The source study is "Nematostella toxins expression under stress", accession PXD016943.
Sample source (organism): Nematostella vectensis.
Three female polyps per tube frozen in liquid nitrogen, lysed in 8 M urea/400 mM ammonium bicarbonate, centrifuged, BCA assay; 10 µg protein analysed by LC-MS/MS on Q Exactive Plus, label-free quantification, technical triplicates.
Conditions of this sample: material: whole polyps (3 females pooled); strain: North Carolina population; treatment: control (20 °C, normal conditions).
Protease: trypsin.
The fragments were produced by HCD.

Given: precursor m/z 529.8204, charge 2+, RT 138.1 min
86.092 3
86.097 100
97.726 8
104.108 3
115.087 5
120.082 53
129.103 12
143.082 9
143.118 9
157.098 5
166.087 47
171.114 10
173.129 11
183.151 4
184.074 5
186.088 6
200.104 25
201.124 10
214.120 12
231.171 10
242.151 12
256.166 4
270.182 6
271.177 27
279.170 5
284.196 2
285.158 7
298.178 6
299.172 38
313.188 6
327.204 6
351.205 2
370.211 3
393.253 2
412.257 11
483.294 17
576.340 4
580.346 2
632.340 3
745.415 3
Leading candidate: AVLQAPISLF (confident, 99%)
Mods: none
Chemical formula: C51H83N11O13
Share of listed intensity explained: 65%
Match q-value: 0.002
Protein match: G domain-containing protein (NEMVEDRAFT_v1g218210, A7SVQ4)
Protein's organism: Nematostella vectensis
Fragment annotation:
86.097	imm(L/I)
120.082	imm(F)
143.118	a2
166.087	y1
171.114	b2
173.129	int IS-CO
200.104	int QA
201.124	int IS
242.151	int LQ
279.170	y2
284.196	b3
298.178	int PIS
313.188	int LQA
412.257	b4
483.294	b5
576.340	y5
580.346	b6